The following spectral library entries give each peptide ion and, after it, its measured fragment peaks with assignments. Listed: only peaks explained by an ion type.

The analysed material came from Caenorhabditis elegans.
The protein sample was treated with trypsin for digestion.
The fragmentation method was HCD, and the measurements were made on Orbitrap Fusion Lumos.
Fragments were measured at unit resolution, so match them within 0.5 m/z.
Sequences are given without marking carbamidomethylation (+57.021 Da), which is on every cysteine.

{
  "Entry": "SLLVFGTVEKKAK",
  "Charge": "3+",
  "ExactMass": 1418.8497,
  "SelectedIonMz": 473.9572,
  "data": [[201.09, 35, "b2"], [218.24, 8, "y2"], [314.20, 14, "b3"], [346.29, 7, "y3"], [351.70, 3, "y6++"], [402.46, 7, "y7++"], [430.96, 25, "y8++"], [495.50, 35, "y9-H2O++"], [504.50, 100, "y9++"], [545.04, 13, "y10-H2O++"], [554.09, 54, "y10++"], [585.45, 3, "y5-H2O"], [601.44, 9, "y11-H2O++"], [603.40, 11, "y5"], [610.64, 57, "y11++"], [637.61, 14, "b12++"], [702.47, 11, "y6"], [803.49, 4, "y7"], [860.58, 32, "y8"], [861.59, 14, "y8 13C"], [1007.54, 31, "y9"], [1008.62, 11, "y9 13C"]]
}
How sure: 0.99

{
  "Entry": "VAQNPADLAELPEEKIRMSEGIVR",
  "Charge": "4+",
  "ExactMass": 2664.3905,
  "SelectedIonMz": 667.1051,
  "data": [[299.21, 8, "b3"], [369.30, 3, "y3-H2O"], [413.26, 4, "b4"], [515.61, 29, "y13+++"], [553.31, 8, "y14+++ or a6"], [564.33, 11, "b6-NH3"], [696.14, 8, "b7 or y18+++"], [752.13, 84, "y20+++"], [772.83, 100, "y13++"], [790.10, 27, "y21+++"], [809.37, 3, "b8"], [829.28, 24, "y14++"], [860.06, 2, "b16++"], [893.87, 42, "y15++"], [985.76, 20, "y17++"], [1009.50, 2, "b10"], [1043.46, 29, "y18++ or y9-NH3"], [1078.93, 10, "y19++"], [1127.53, 26, "y20++"]]
}
How sure: 0.99

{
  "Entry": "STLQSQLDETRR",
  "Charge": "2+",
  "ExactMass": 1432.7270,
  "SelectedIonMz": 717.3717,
  "data": [[284.19, 23, "b3-H2O"], [415.32, 6, "y3-NH3"], [430.36, 8, "b4"], [432.35, 13, "y3"], [499.30, 5, "b5-H2O"], [502.82, 17, "y8++"], [517.25, 12, "b5"], [544.34, 11, "y4-NH3"], [561.38, 62, "y4"], [566.92, 11, "y9++"], [623.34, 20, "y10++"], [645.30, 8, "b6"], [658.47, 7, "y5-H2O"], [674.09, 9, "y11++"], [676.45, 9, "y5"], [708.59, 100, "precursor-H2O++"], [740.54, 6, "b7-H2O"], [758.36, 6, "b7"], [771.40, 5, "y6-H2O"], [873.45, 14, "b8"], [900.52, 11, "y7-NH3"], [987.45, 34, "y8-NH3"], [988.60, 5, "y8-NH3 13C"], [1004.50, 10, "y8"], [1132.56, 8, "y9"], [1228.65, 7, "y10-NH3"], [1259.71, 24, "b11"]]
}
How sure: 0.99

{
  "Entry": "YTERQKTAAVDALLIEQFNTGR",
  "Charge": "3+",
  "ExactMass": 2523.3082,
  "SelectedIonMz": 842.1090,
  "data": [[232.23, 12, "y2"], [447.33, 11, "y4"], [575.00, 24, "b10++"], [594.46, 33, "y5"], [632.31, 23, "b11++"], [650.42, 10, "a5"], [667.92, 30, "b12++"], [715.51, 16, "b13-H2O++"], [722.54, 39, "y6"], [724.48, 66, "b13++"], [781.12, 67, "b14++"], [837.95, 15, "b15++"], [851.52, 100, "y7"], [964.56, 96, "y8"], [1077.54, 72, "y9"], [1078.48, 11, "y9 13C"], [1261.73, 16, "y11"], [1376.97, 17, "y12"]]
}
How sure: 0.99

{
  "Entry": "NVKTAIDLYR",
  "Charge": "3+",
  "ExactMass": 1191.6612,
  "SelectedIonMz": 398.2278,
  "data": [[214.19, 8, "b2"], [226.21, 9, "y3++"], [321.14, 22, "y2-NH3"], [325.24, 10, "b3-NH3"], [338.24, 49, "y2"], [342.31, 5, "b3"], [451.22, 57, "y3"], [452.33, 14, "y3 13C"], [496.33, 18, "b5-H2O"], [514.30, 22, "b5"], [515.25, 6, "b5 13C"], [548.25, 11, "y4-H2O"], [566.28, 100, "y4"], [567.35, 18, "y4 13C"], [609.33, 7, "b6-H2O"], [679.38, 9, "y5"], [750.52, 14, "y6"], [851.34, 14, "y7"], [852.24, 6, "y7 13C"]]
}
How sure: 0.99